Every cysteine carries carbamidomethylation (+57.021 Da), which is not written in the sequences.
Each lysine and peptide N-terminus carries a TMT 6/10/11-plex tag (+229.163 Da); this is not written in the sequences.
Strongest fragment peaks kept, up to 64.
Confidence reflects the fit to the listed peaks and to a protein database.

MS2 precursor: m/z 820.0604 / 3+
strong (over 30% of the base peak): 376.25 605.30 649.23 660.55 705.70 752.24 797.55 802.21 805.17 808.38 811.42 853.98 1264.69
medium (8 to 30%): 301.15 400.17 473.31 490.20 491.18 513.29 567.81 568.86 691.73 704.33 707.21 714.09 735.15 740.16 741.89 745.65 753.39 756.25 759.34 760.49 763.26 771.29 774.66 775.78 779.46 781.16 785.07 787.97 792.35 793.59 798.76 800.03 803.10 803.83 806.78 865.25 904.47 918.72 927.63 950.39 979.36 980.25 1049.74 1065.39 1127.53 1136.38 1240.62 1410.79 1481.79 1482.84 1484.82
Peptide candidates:
- DDLMDMDASQQNLFDNK - 99%
Mods: only the fixed ones | Molecular formula: C97[13C]8H166N24[15N]2O37S2 | Mass error: +1.5 ppm | Bonds covered: 10 of 16 | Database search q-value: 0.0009 | Protein match: Huntingtin-interacting protein 1 (HIP1, O00291) | Protein positions: 330-346 | Taxon: Homo sapiens | Neutral mass: 2457.159 Da | Order not fixed by the main ion series: D1-M4, D5-M6, S9-Q11
Peak annotations:
mz,ion
376.25,y1
490.20,y2
605.30,y3
752.24,y4
865.25,y5
979.36,y6
704.33,b4
950.39,b6
1065.39,b7
1136.38,b8
568.86,b8^2+
740.16,b11^2+
797.55,b12^2+
853.98,b13^2+
927.63,b14^2+
473.31,y2-NH3
811.42,y12-H2O^2+
753.39,y4 isotope

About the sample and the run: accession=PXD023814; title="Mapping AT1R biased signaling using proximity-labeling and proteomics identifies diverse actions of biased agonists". Species of origin: Homo sapiens. Experimental condition: material: cells (streptavidin-enriched proximity-labeled proteins); genotype: doxycycline-inducible AT1R-APEX overexpression; extract: biotin-streptavidin enrichment; method: TMT multiplexed labeling, Orbitrap. Proteins were digested with trypsin. Fragmentation = CID. Expect fragment mass errors of up to 0.5 m/z.